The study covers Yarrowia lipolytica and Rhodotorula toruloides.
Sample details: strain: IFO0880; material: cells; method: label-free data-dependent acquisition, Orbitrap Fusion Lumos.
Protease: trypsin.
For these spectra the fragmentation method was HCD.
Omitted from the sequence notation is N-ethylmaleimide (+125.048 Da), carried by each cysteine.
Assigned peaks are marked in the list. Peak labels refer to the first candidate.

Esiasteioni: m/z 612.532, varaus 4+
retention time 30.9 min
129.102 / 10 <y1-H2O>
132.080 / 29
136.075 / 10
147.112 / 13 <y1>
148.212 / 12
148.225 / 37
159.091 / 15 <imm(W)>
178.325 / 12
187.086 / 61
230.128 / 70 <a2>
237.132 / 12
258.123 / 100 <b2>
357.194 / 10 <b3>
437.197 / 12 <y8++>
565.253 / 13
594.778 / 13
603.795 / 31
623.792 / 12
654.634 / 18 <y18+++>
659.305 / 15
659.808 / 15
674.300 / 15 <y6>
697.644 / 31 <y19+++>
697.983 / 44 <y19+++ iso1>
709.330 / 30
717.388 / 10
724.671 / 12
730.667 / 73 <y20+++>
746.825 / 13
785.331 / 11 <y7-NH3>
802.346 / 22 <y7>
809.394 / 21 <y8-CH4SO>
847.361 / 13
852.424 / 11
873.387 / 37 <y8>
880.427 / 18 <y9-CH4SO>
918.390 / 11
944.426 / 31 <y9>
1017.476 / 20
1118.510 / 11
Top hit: AWVETRPM[+15.9949]SEATQAAQDM[+15.9949]HAGK [90%]
Chemical formula: C101H159N31O36S2 | Bond coverage: 8 of 21 | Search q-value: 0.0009 | Order not fixed by the main ion series: A1-W2, T5-Q13, D17-G21